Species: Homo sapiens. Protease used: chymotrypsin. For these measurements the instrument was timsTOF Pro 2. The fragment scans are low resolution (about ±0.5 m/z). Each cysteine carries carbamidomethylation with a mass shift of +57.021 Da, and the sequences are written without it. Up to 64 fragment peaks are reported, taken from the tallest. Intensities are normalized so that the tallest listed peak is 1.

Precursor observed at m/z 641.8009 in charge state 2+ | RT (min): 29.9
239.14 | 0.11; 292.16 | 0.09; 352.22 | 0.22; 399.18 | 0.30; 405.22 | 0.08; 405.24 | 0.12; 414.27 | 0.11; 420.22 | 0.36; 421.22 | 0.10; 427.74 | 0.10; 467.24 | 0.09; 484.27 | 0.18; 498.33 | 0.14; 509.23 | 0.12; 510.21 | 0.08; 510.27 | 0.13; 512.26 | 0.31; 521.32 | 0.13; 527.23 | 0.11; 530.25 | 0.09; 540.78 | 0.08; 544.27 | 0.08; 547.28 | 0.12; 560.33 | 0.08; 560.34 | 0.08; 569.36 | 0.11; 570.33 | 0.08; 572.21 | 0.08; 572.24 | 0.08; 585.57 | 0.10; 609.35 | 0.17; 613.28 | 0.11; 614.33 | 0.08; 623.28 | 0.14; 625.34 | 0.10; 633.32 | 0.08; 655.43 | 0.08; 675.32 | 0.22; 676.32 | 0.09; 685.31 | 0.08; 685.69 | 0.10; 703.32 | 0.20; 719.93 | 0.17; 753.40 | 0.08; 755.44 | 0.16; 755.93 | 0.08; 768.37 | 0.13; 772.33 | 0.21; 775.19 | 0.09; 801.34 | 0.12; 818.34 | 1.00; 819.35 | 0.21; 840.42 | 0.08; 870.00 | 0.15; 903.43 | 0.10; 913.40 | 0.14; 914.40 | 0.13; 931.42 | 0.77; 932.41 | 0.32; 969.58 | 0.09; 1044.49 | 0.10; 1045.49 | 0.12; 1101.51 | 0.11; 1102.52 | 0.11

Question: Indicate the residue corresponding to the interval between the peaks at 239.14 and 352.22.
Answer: The spacing of 113.08 matches leucine or isoleucine (L/I), whose residue mass is 113.08.

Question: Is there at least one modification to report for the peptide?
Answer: None to report.

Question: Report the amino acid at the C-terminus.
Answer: Tyrosine, written Y.

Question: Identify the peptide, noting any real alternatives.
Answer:
  YQQPDADIIGY, 99%

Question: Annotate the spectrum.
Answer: 239.14 y2, 292.16 b2, 352.22 y3, 420.22 b3, 421.22 b3 M+1, 685.31 b6-H2O, 703.32 b6, 801.34 b7-NH3, 818.34 b7, 819.35 b7 M+1, 913.40 b8-H2O, 931.42 b8, 932.41 b8 M+1, 1044.49 b9, 1101.51 b10

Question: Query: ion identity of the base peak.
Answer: The ion b7 accounts for m/z 818.34: the first 7 residues (YQQPDAD), charge 1+.

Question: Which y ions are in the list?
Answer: y2 and y3.

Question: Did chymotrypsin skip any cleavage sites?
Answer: missed=1; after Y1.